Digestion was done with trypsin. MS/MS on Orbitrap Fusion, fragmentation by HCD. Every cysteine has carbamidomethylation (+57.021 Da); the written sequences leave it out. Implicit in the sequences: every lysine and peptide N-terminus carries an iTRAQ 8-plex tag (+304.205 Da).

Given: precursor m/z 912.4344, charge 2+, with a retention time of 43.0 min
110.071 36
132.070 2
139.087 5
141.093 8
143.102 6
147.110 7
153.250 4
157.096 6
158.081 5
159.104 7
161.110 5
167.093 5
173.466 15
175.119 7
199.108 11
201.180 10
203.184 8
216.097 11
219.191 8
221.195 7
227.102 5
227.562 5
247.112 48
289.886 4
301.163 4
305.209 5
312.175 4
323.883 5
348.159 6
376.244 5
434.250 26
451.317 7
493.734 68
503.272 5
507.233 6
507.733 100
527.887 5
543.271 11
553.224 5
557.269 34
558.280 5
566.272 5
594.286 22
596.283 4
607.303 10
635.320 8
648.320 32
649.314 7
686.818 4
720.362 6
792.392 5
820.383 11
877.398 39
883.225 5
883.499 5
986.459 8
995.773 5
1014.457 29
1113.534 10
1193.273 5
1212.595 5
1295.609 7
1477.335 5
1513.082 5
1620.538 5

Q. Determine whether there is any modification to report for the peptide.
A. No modification to report.

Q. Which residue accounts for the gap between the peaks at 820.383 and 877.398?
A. For a gap of 57.015, the match is glycine (G), with residue mass 57.021.

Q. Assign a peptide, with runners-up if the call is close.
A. ECPEGHVVTYTPM
Match confidence: 0.99

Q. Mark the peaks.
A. 507.733 is b6^2, 493.734 is y9-H2O^2, 247.112 is y2, 877.398 is b5, 110.071 is imm(H), 557.269 is b7^2, 648.320 is b9-H2O^2, 1014.457 is b6, 434.250 is b1, 594.286 is b2, 199.108 is internal-TP, 820.383 is b4, 1113.534 is b7, 986.459 is y9-H2O, 348.159 is y3, 792.392 is y7-H2O, 1212.595 is b8, 227.102 is internal-PE, 686.818 is y12-H2O^2

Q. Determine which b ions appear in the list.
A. b1, b2, b4, b5, b6, b7 and b8.

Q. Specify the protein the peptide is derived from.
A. Filamin C (FLNC, A0A8D0QL10), residues 2570 to 2582; it is shared, with other genes numbering 6.

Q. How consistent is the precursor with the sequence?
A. Error +0.3 ppm vs. calculated m/z 912.4341.

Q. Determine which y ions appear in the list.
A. y2 and y3.